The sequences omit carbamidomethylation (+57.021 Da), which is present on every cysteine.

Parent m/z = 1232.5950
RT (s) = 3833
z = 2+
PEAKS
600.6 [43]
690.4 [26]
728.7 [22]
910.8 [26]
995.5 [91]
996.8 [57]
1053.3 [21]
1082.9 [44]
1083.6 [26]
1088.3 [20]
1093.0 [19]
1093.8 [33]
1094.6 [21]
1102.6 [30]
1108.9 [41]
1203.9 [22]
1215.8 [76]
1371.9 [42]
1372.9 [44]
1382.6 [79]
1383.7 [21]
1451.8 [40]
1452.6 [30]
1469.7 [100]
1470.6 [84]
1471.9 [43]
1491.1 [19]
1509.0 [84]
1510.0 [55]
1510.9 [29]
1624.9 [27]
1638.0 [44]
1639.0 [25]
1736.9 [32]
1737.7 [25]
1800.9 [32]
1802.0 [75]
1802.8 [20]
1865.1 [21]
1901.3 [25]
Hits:
#1 FTTNTVYEHCESPGLGAGVTVPK: 0.90
Elemental formula: C108H166N28O36S
Theoretical neutral mass: 2463.1740 Da
Error: +0.6 ppm
Share of listed intensity explained: 65%
Backbone bonds with an ion: 9 of 22
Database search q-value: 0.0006
Protein match: Lipoprotein (MXAN_7333, Q1CVX7)
Position in protein: 163-185
Measured neutral mass: 2463.175 Da
Specificity: one end was not made by the enzyme
Residues whose order the peaks leave open: F1-T2, T3-V6, C10-E11, P13-L15, G16-A17, G18-K23
Peak labels: {"b12": 1469.7, "y11": 995.5, "y15": 1509.0, "b12 M+1": 1470.6, "b11": 1382.6, "y15 M+1": 1510.0, "y16": 1638.0, "y12": 1082.9, "y14 M+1": 1372.9, "y6": 600.6, "y14": 1371.9, "y21^2": 1108.9, "b12-H2O": 1451.8, "b9": 1093.8, "y17": 1800.9, "b15": 1736.9, "b12-NH3": 1452.6, "b15 M+1": 1737.7, "y16 M+1": 1639.0, "y8": 728.7, "b17": 1865.1, "b11 M+1": 1383.7, "b9 M+1": 1094.6}

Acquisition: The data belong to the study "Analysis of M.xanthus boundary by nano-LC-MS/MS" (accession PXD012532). Organism(s): Myxococcus xanthus DK 1622. The sample: strain: DK1622; material: colony cells from interaction zone; medium: CTT agar (1.5%); pairing: wild type with wild type (non-boundary); genotype: wild type. Cleavage enzyme: trypsin. The mass spectrometer used was LTQ Orbitrap Velos, with CID as the fragmentation method. Fragment tolerance: 0.5 m/z.